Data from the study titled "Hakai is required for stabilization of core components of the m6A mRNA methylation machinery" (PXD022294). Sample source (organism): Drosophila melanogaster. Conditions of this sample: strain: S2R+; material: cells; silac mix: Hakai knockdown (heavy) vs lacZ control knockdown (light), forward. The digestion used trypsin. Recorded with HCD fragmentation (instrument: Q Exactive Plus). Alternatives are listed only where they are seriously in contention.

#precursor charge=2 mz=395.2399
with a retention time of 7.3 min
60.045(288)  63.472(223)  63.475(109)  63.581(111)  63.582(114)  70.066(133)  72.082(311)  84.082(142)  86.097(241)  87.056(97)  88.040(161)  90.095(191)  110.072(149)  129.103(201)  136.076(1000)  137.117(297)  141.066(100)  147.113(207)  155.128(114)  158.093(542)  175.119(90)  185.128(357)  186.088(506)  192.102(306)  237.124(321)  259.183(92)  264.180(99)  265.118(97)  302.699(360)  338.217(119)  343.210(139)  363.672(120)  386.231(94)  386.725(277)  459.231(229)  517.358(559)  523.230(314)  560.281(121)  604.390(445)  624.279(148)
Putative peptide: NASPVK(+8)R(+10) 0.98
Mods: a heavy SILAC label on K6 and a heavy SILAC label on R7
Formula: C20[13C]12H58N6[15N]6O10
Theoretical neutral mass: 788.4624 Da
Identified fragments: 517.358 -> y4, 158.093 -> a2, 186.088 -> b2, 604.390 -> y5, 302.699 -> y5++, 185.128 -> y1, 72.082 -> imm(V), 60.045 -> imm(S), 386.725 -> prec-NH3++, 70.066 -> imm(P), 338.217 -> y6++, 87.056 -> a1, 386.231 -> prec-H2O++, 259.183 -> y4++